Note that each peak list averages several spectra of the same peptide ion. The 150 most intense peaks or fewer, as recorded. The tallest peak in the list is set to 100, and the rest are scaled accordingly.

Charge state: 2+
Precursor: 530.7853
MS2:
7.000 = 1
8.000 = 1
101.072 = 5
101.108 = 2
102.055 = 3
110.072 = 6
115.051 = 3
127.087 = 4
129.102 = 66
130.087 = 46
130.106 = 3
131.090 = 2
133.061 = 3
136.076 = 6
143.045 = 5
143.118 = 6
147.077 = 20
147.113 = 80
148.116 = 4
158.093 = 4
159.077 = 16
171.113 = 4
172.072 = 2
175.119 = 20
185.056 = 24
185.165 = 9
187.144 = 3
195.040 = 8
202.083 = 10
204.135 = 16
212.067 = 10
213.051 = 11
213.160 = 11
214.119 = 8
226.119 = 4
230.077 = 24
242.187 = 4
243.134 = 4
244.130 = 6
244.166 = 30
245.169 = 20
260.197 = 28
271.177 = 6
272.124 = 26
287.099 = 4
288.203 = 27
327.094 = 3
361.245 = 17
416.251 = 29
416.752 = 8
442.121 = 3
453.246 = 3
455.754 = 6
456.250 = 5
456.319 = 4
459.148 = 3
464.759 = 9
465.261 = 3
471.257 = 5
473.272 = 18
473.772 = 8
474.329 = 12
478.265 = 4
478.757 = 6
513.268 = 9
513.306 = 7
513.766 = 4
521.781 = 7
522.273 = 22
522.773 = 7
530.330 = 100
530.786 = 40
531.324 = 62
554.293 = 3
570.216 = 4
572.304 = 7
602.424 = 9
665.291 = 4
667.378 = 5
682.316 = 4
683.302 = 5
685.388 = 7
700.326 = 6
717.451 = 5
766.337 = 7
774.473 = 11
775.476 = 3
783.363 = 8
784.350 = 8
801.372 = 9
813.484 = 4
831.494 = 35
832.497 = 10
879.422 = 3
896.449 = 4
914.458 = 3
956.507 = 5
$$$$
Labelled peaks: 101.108 K immonium | 115.051 internal-GG | 129.102 y1-H2O | 130.087 y1-NH3 | 130.106 y1-H2O 13C | 131.090 y1-NH3 13C | 147.113 y1 | 148.116 y1 13C | 172.072 internal-NG | 202.083 a2 | 212.067 b2-H2O | 213.051 b2-NH3 | 230.077 b2 | 242.187 y2-H2O | 244.130 internal-DK | 260.197 y2 | 287.099 b3 | 327.094 b4-NH3 | 361.245 y3 | 416.251 y8++ | 416.752 y8++ 13C | 442.121 b5-NH3 | 456.319 y4-H2O | 459.148 b5 | 464.759 y9-NH3++ | 465.261 y9-NH3++ 13C | 473.272 y9++ | 473.772 y9++ 13C | 474.329 y4 | 521.781 prec-H2O++ | 522.273 prec-NH3++ | 522.773 prec-NH3++ 13C | 530.786 prec++ | 570.216 b6-NH3 | 602.424 y5 | 682.316 b7-H2O | 683.302 b7-NH3 | 700.326 b7 | 717.451 y6 | 774.473 y7 | 775.476 y7 13C | 783.363 b8-H2O | 784.350 b8-NH3 | 801.372 b8 | 813.484 y8-H2O | 831.494 y8 | 832.497 y8 13C | 896.449 b9-H2O | 914.458 b9
Sequence: DNGGDKLTIK - 99%
Molecular formula: C44H77N13O17
Calculated mass: 1059.5560 Da
Protein: Thiosulfate-binding protein (cysP, P16700)
Location: 54-63
Order not shown by the fragments: none

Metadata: Taxon: Escherichia coli. Ion dissociation was performed by HCD.